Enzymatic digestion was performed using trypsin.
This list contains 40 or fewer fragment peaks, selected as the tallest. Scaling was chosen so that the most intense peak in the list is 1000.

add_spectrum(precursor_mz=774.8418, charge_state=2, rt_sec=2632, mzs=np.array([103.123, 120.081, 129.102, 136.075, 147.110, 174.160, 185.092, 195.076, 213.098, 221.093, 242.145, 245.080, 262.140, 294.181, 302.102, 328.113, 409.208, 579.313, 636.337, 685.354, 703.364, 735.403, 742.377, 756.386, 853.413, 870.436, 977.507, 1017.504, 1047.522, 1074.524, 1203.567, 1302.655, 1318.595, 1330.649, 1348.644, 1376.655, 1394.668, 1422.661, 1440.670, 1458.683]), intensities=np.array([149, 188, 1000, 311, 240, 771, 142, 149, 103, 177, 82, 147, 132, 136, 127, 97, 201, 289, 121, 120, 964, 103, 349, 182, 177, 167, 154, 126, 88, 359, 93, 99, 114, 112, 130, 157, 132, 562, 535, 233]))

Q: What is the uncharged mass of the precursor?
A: 1547.669 Da, calculated as (m/z − 1.00728) × 2.

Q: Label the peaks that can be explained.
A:
- y2 +DK, 262.140
- y3 +F, 409.208
- y5 +GL, 579.313
- y6 +Y, 742.377
- y7 +Q, 870.436
- y8 +F, 1017.504
- y9 +G, 1074.524
- y10 +E, 1203.567
- y11 +D, 1318.595
- y1-H2O, 129.102
- y7-NH3, 853.413
- b3-H2O, 328.113
- imm(F), 120.081
- imm(Y), 136.075

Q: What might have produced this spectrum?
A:
  ETDEGFQYGLFDK (prob. 90%)

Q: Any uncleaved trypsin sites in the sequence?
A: It has none.